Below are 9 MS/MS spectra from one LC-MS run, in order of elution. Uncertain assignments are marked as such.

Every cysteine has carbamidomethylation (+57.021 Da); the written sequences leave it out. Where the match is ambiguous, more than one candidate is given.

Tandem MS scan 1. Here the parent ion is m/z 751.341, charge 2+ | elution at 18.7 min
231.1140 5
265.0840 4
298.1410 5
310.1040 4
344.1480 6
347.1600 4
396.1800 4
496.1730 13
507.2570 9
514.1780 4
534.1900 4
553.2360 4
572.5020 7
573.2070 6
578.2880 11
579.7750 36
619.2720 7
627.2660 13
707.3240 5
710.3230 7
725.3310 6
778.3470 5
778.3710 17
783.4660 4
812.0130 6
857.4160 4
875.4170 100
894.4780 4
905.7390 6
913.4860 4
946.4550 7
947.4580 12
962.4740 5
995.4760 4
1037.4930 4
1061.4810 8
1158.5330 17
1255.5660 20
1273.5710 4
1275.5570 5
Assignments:
  507.2570 y5
  578.2880 y6 +A
  707.3240 y7 +E
  778.3710 y8 +A
  875.4170 y9 +P
  946.4550 y10 +A
  1061.4810 y11 +D
  1158.5330 y12 +P
  579.7750 y12(2+)
  1273.5710 y13 +S(fo)
  344.1480 b3 +DLS(fo)
  627.2660 b6 +PDA
  857.4160 y9-H2O
  1255.5660 y13-H2O
  298.1410 internal PAE
Interpretation: DLS(fo)PDAPAEASTSGR
Confidence in the match: highly likely
Monoisotopic mass: 1500.6692 Da | Bonds covered: 9 of 14 | Observed mass: 1500.667 Da

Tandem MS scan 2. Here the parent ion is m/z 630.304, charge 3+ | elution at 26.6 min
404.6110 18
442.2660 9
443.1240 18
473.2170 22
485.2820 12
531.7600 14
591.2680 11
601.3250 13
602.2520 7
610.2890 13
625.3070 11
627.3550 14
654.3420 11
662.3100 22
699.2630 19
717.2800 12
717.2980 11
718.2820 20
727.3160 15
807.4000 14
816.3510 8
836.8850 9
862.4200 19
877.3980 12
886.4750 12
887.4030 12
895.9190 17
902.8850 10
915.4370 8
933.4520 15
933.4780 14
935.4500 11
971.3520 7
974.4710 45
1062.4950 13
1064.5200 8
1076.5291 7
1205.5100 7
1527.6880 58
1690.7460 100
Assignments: no assignments
Interpretation: not identified
Observed mass: 1887.890 Da

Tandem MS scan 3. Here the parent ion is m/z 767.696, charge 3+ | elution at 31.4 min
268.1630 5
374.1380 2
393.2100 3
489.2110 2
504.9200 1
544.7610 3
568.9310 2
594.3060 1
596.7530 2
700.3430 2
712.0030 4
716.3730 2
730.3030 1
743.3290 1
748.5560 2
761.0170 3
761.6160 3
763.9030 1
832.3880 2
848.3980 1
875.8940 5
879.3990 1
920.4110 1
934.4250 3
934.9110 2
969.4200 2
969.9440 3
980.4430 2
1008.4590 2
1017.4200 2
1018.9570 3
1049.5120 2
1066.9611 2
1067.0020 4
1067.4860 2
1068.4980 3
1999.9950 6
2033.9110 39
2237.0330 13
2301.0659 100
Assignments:
  920.4110 y7
  832.3880 y15(2+)
  875.8940 y16(2+) +S
  2033.9110 y19 +PAD
  1067.0020 y20(2+) +V
  268.1630 b3 +APV
  934.4250 b19(2+)
  1008.4590 y19-H2O(2+)
  879.3990 b10-H2O
  2301.0659 p
Interpretation: APVPADSN(deam)SGVGEKADEELMQR
Confidence in the match: more likely than not
Observed mass: 2300.066 Da

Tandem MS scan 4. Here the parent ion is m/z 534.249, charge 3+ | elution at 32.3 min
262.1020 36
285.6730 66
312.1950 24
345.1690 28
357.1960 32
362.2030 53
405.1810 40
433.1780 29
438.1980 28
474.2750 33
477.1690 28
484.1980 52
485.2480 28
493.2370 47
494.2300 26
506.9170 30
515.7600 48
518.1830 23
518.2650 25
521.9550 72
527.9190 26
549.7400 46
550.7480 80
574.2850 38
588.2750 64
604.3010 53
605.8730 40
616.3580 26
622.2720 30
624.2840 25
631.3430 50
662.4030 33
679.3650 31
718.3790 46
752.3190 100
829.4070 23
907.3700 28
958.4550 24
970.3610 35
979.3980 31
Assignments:
  494.2300 y4
  752.3190 y6 +EE
  405.1810 b3 +M(ox)KE
  518.2650 b4 +L
  631.3430 b5 +L
  718.3790 b6 +S
  433.1780 y7-H2O(2+)
Interpretation: M(ox)KELLSMEEMN(deam)TK
Confidence in the match: less likely
Observed mass: 1599.725 Da

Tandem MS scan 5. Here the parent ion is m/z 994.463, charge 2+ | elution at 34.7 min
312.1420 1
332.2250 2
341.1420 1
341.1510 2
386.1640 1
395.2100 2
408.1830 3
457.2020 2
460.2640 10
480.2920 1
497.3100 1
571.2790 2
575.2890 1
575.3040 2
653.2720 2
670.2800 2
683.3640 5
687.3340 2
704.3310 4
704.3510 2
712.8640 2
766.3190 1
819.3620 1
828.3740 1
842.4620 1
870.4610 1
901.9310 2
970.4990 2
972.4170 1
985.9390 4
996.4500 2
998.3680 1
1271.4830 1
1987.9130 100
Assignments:
  460.2640 y3 +ERR
  575.2890 y4 +N(deam)
  704.3310 y5 +E
  819.3620 y6 +D
  653.2720 y10(2+)
  386.1640 b4
  457.2020 b5 +A
  683.3640 b7 +LI
  972.4170 y8-H2O
  985.9390 p-NH3(2+)
  1987.9130 p
Interpretation: GEQAALIWEGNDEN(deam)ERR
Confidence in the match: highly likely
Monoisotopic mass: 1986.9031 Da | Bonds covered: 7 of 16 | Observed mass: 1986.911 Da

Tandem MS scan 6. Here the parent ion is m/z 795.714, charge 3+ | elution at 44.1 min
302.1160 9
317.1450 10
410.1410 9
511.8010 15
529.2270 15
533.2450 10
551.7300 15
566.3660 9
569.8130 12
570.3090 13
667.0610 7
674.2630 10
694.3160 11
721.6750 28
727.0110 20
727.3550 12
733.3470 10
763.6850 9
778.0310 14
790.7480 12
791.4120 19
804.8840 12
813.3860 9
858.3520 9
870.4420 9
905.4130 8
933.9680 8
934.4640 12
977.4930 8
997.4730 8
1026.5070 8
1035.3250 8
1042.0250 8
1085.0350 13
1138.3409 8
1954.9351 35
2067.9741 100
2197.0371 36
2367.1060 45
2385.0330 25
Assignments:
  566.3660 y4
  511.8010 y8(2+)
  933.9680 y15(2+)
  977.4930 y16(2+) +S
  2197.0371 y18 +QN(deam)
  317.1450 b3 +TSQ
  858.3520 b8-NH3
  934.4640 y15(2+) 13C
Interpretation: TSQN(deam)SELNNMQDLVEDYKKK
Confidence in the match: less likely
Other possibilities: TSQNSELN(deam)NMQDLVEDYKKK [less likely]; TSQNSELNN(deam)MQDLVEDYKKK [less likely]; TSQNSELNNMQ(deam)DLVEDYKKK [less likely]
The peaks do not settle the modification site.
Observed mass: 2384.120 Da

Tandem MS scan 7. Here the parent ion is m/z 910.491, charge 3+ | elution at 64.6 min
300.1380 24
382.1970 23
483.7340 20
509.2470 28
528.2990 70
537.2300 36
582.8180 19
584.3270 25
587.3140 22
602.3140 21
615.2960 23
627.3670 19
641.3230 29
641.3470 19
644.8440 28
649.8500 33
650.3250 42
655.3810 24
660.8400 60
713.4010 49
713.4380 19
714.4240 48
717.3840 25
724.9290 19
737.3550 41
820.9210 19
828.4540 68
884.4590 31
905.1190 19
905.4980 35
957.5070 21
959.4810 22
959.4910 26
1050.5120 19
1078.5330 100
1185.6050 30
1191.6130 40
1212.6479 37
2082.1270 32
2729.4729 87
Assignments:
  713.4380 y7
  828.4540 y8 +N(deam)
  957.5070 y9 +E
  713.4010 y14(2+)
  650.3250 b6
  737.3550 b7 +S
  1078.5330 b10 +NNL
  1191.6130 b11 +L
  587.3140 b11-H2O(2+)
  2729.4729 p
Interpretation: GHLDNISNNLLIGAINIEN(deam)GKPNAVK
Confidence in the match: more likely than not
Other possibilities: GHLDNISNNLLIGAINIENGKPN(deam)AVK [less likely]
The peaks do not settle the modification site.
Observed mass: 2728.451 Da

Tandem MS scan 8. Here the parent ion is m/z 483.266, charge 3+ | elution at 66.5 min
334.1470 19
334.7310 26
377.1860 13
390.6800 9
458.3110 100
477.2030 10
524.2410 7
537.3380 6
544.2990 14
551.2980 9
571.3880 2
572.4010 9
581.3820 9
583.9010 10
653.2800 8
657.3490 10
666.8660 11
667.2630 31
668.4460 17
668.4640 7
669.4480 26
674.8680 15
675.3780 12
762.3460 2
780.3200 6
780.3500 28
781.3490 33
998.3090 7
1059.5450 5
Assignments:
  458.3110 y4
  571.3880 y5 +I
  668.4460 y6 +P
  334.7310 y6(2+)
  674.8680 y13(2+)
  667.2630 b7
  780.3500 b8 +L
  762.3460 b8-H2O
Interpretation: VGGVSQDLPIGLLR and an aluminium ion in place of three protons (+23.958 Da), position not fixed by the fragments
Confidence in the match: about even
Observed mass: 1446.776 Da

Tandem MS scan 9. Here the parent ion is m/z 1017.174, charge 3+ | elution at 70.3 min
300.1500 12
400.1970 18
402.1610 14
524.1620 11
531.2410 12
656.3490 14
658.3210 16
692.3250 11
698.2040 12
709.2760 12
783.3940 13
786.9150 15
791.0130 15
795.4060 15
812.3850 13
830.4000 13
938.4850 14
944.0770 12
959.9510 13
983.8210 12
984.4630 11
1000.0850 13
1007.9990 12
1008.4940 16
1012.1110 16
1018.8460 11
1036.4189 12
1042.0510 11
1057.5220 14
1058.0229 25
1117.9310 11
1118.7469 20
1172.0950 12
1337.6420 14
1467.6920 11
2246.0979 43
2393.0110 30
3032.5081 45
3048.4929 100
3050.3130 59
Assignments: no assignments
Interpretation: no peptide assigned
Observed mass: 3048.500 Da

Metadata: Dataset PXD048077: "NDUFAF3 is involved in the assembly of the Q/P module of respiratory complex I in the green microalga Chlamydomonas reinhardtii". Species sampled: Chlamydomonas reinhardtii. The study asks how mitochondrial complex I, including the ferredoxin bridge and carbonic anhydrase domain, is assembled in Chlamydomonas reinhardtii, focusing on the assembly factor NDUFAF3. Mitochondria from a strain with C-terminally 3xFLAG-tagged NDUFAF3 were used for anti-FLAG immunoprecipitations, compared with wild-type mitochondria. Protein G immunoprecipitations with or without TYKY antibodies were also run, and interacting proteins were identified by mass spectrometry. Sample details: material: purified mitochondria; extract: immunoprecipitation eluate. Digestion protease: trypsin. The instrument was Q Exactive.